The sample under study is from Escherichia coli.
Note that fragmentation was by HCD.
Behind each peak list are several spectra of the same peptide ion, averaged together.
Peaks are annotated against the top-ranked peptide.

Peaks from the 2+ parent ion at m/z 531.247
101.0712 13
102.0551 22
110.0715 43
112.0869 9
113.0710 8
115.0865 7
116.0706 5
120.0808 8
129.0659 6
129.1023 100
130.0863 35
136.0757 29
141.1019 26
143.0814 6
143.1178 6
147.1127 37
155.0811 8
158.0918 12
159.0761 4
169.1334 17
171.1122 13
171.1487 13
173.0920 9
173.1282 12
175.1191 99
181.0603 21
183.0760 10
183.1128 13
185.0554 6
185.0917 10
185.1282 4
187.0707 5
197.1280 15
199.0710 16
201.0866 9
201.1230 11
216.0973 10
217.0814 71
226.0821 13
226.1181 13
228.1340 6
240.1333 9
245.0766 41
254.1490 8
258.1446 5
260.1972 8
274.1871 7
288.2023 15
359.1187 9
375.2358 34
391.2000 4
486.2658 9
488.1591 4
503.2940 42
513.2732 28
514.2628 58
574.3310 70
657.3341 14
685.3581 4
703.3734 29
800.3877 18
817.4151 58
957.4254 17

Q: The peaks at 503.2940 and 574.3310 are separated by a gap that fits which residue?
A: Observed 71.0370, residue mass 71.0371, matched to alanine (A).

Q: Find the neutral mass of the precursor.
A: Multiplying (m/z − 1.00728) by 2 gives a neutral mass of 1060.479 Da.

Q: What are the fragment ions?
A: 175.1191 (y1) | 288.2023 (y2) | 375.2358 (y3) | 503.2940 (y4) | 574.3310 (y5) | 703.3734 (y6) | 817.4151 (y7) | 245.0766 (b2) | 359.1187 (b3) | 488.1591 (b4) | 158.0918 (y1-NH3) | 486.2658 (y4-NH3) | 685.3581 (y6-H2O) | 800.3877 (y7-NH3) | 217.0814 (a2) | 173.0920 (internal-EA-CO) | 173.1282 (internal-SL-CO) | 183.0760 (internal-EA-H2O) | 183.1128 (internal-SL-H2O) | 201.0866 (internal-EA) | 201.1230 (internal-SL) | 216.0973 (internal-QS) | 101.0712 (imm(Q)) | 102.0551 (imm(E)) | 112.0869 (imm(R-NH3))

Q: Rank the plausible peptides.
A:
1) DENEAQSLR (secure)

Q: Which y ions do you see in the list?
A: y1, y2, y3, y4, y5, y6 and y7.

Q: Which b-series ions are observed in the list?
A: b2, b3 and b4.